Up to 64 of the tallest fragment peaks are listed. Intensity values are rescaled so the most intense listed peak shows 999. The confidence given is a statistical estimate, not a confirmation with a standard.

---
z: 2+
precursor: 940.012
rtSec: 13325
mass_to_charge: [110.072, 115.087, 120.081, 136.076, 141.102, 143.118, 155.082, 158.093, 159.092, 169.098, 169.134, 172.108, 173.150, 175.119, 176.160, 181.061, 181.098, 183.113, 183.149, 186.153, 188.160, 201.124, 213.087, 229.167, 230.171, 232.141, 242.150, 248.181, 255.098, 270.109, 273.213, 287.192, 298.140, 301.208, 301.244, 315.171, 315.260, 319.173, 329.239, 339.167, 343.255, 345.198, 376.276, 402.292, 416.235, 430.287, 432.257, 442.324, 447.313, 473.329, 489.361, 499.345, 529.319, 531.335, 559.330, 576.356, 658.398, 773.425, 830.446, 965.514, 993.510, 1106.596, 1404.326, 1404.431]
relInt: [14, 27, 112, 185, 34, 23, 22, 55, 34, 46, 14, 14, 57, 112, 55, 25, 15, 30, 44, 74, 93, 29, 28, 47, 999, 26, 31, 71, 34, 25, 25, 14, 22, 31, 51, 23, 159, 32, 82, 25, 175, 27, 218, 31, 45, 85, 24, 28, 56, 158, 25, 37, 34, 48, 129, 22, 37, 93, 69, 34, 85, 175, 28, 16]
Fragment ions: 136.076 -> immonium Y; 158.093 -> y1-NH3+; 175.119 -> y1+; 230.171 -> intact tag; 232.141 -> y2+; 315.260 -> a1+; 319.173 -> y3+; 343.255 -> b1+; 402.292 -> a2+; 430.287 -> b2+; 432.257 -> y4+; 559.330 -> b3+; 658.398 -> b4+; 773.425 -> b5+; 830.446 -> b6+; 965.514 -> a7+; 993.510 -> b7+; 1106.596 -> b8+
Interpretation: [+229.1629]-LSEVDGYLQNVLSGR (0.99)
Calculated monoisotopic mass: 1878.0050 Da
Intensity explained: 55%
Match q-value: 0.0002
Neutral mass: 1878.009 Da
Order not shown by the fragments: Q9-V11

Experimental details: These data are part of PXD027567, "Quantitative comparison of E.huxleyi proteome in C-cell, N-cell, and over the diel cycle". This one is from Emiliania huxleyi. Digestion of the proteins employed trypsin. Instrument = Q Exactive HF; fragmentation = HCD.